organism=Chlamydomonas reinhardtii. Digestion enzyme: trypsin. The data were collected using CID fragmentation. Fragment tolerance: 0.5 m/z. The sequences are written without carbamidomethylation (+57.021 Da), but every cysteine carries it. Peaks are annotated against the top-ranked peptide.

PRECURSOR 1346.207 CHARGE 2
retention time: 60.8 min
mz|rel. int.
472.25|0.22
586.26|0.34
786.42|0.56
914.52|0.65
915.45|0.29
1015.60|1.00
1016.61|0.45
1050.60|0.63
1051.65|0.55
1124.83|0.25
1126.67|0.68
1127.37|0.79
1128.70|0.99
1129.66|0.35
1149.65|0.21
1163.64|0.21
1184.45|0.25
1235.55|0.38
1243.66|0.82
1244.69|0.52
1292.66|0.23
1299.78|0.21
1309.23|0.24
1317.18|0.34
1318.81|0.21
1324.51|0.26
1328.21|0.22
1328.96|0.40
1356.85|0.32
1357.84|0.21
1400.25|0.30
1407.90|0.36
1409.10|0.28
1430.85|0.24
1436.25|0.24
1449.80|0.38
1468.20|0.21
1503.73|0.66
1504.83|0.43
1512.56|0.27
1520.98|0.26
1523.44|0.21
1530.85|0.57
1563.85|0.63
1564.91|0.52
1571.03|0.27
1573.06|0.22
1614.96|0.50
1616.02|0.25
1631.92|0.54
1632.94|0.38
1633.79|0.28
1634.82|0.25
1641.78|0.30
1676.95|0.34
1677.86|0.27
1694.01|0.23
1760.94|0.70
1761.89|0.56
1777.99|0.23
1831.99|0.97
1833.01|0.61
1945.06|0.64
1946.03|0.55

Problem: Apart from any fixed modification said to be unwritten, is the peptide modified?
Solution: The answer is no.

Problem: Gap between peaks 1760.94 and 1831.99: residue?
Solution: Peak-to-peak difference 71.05; matches alanine (A), residue mass 71.04.

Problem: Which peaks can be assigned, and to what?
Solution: 472.25 [y4]; 586.26 [y5 +N]; 786.42 [y7 +SI]; 914.52 [y9 +GA]; 1015.60 [y10 +T]; 1128.70 [y11 +I]; 1243.66 [y12 +D]; 1356.85 [y13 +L]; 1503.73 [y14 +F]; 1631.92 [y15 +Q]; 1760.94 [y16 +E]; 1831.99 [y17 +A]; 1945.06 [y18 +L]; 1126.67 [y21(2+) +PPI]; 1563.85 [b15]; 1676.95 [b16 +I]; 1777.99 [b17 +T]; 1318.81 [b13-NH3]; 1430.85 [b14-H2O]; 915.45 [y9 isotope]; 1016.61 [y10 isotope]; 1129.66 [y11 isotope]; 1244.69 [y12 isotope]; 1357.84 [y13 isotope]; 1504.83 [y14 isotope]; 1564.91 [b15 isotope]; 1632.94 [y15 isotope]; 1677.86 [b16 isotope]; 1761.89 [y16 isotope]; 1833.01 [y17 isotope]; 1946.03 [y18 isotope]

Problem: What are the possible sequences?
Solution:
* PIDGGPPILAEQFLDITGASINPAER (prob. 99%)

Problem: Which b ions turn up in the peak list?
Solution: b15, b16 and b17.

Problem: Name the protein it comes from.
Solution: Vacuolar proton pump subunit B (CHLRE_02g076350v5, A8IA45), residues 122 to 147.

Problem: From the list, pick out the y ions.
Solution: y4, y5, y7, y9, y10, y11, y12, y13, y14, y15, y16, y17, y18 and y21.